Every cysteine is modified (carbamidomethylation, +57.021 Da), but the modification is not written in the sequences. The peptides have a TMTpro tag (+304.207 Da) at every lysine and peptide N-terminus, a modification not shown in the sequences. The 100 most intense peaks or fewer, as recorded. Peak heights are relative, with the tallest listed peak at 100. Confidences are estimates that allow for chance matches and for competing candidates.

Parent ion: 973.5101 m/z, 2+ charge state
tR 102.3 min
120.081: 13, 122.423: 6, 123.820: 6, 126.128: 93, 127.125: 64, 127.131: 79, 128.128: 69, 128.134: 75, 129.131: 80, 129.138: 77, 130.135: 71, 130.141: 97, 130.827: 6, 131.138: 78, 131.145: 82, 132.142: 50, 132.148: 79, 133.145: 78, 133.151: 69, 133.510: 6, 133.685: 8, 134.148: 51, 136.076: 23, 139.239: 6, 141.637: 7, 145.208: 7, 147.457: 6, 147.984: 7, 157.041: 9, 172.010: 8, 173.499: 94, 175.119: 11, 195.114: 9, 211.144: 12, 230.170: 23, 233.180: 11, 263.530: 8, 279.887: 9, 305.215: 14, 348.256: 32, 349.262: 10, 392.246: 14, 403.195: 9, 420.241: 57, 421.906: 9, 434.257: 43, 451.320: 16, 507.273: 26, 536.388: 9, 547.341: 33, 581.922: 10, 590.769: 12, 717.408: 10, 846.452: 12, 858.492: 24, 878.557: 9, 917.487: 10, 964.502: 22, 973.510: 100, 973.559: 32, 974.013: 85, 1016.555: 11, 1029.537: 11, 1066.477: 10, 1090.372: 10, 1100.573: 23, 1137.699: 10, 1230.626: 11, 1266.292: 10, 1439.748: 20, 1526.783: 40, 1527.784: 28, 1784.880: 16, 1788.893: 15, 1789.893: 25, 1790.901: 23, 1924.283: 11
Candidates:
* DSPIEAVFSYLTGSR 99%
Precursor error: -3.1 ppm | Backbone bonds with an ion: 7 of 14 | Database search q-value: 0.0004 | Source protein: Nuclear pore complex protein Nup98-Nup96 (Nup98, P49793) | Residues: 1327-1341 | Order not shown by the fragments: P3-I4, F8-S14
Assignments:
175.119 → y1
1029.537 → y9
1100.573 → y10
1439.748 → y13
420.241 → b1
507.273 → b2
717.408 → b4
846.452 → b5
917.487 → b6
1016.555 → b7
403.195 → y4-NH3
392.246 → a1
964.502 → precursor-H2O^2
973.510 → precursor^2
120.081 → immonium F
136.076 → immonium Y
305.215 → tag ion
126.128 → tag reporter
127.125 → tag reporter
127.131 → tag reporter
128.128 → tag reporter
128.134 → tag reporter
129.131 → tag reporter
129.138 → tag reporter
130.135 → tag reporter
130.141 → tag reporter
131.138 → tag reporter
131.145 → tag reporter
132.142 → tag reporter
132.148 → tag reporter
133.145 → tag reporter
133.151 → tag reporter
134.148 → tag reporter
974.013 → precursor^2 13C

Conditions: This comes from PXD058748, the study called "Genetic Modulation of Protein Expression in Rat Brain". The sample was prepared from Rattus norvegicus. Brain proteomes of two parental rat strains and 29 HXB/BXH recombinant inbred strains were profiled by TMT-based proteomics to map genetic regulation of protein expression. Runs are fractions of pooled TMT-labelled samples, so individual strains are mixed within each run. Experimental condition: material: whole brain. Peptides were generated by digestion with trypsin. Data were collected with HCD fragmentation on Orbitrap Fusion.